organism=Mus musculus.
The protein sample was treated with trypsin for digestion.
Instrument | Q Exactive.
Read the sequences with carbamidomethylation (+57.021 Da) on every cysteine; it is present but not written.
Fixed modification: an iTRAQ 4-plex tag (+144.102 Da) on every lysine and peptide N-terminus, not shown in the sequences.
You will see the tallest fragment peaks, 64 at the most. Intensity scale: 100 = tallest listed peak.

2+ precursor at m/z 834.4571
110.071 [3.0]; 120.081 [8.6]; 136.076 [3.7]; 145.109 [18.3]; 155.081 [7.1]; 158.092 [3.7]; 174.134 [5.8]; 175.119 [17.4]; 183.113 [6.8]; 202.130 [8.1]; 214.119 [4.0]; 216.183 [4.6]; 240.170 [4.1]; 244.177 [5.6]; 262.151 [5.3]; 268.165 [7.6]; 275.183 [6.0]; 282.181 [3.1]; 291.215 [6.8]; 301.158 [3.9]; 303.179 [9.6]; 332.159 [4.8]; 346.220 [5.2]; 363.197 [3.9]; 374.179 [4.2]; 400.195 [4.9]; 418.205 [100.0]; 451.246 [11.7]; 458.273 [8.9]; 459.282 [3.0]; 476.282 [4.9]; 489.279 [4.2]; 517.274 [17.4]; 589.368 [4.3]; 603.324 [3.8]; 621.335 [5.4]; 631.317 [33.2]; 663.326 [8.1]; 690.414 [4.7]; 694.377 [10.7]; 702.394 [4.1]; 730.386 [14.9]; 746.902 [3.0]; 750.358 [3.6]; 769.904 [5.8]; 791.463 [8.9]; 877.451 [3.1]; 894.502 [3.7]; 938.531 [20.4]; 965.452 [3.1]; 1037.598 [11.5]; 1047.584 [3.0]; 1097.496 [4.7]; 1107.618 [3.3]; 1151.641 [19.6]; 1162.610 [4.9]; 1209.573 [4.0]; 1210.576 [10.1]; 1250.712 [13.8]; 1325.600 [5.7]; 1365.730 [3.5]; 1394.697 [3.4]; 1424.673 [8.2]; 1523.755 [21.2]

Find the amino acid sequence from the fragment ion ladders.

At charge 2+, a precursor m/z of 834.4571 gives a neutral mass of 1666.900 Da.

Starting from water plus a proton (19.018), the y series reads from the C-terminus:
y1 175.119: +156.101 = R
y2 262.151: +87.032 = S
y3 363.197: +101.046 = T
y4 476.282: +113.085 = L/I
y5 589.368: +113.086 = L/I
y6 690.414: +101.046 = T
y7 791.463: +101.049 = T
y8 938.531: +147.068 = F
y9 1037.598: +99.067 = V
y10 1151.641: +114.043 = N
y11 1250.712: +99.071 = V
y12 1365.730: +115.018 = D
Final y -> MH+: 302.18 = a gap, perhaps A + S, or G + T, after taking off the terminal +144.10

The b ions, taken from the N-terminus, build up from a proton (1.007):
b1 202.130: +201.123 = G with the terminal +144.10
b2 303.179: +101.049 = T
b3 418.205: +115.026 = D
b4 517.274: +99.069 = V
b5 631.317: +114.043 = N
b6 730.386: +99.069 = V
b7 877.451: +147.065 = F

Sequence matched: GTDVNVFTTILTSR (theoretical mass 1666.901 Da). The ladders do not distinguish L from I.

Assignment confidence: firm, 99%
Peak labels:
175.119  y1
262.151  y2
363.197  y3
476.282  y4
589.368  y5
690.414  y6
791.463  y7
938.531  y8
1037.598  y9
1151.641  y10
1250.712  y11
1365.730  y12
202.130  b1
303.179  b2
418.205  b3
517.274  b4
631.317  b5
730.386  b6
877.451  b7
158.092  y1-NH3
458.273  y4-H2O
400.195  b3-H2O
174.134  a1
275.183  a2
489.279  a4
603.324  a5
702.394  a6
214.119  VN internal
120.081  imm(F)
145.109  tag ion